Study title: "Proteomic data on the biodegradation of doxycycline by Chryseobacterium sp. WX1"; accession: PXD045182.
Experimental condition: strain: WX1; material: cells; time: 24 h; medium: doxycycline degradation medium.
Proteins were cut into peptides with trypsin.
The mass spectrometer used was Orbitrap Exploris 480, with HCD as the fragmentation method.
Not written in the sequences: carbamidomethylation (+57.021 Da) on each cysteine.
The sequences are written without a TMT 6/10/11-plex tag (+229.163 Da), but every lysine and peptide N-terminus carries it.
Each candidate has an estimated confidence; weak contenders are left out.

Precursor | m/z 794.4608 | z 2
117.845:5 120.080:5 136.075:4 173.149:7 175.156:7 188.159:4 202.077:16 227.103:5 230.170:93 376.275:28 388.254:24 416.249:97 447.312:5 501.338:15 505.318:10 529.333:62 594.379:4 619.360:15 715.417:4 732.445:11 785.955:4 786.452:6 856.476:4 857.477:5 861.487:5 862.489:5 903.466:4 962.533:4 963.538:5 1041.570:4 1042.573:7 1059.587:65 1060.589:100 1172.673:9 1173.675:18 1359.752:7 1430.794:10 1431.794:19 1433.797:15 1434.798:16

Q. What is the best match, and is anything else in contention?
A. WIPTELNEK (prob. 0.99)

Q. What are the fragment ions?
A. 376.275 = y1; 505.318 = y2; 619.360 = y3; 732.445 = y4; 861.487 = y5; 962.533 = y6; 1059.587 = y7; 1172.673 = y8; 416.249 = b1; 529.333 = b2; 856.476 = b5; 715.417 = y4-NH3; 1041.570 = y7-H2O; 388.254 = a1; 501.338 = a2; 230.170 = cleaved tag; 862.489 = y5 M+1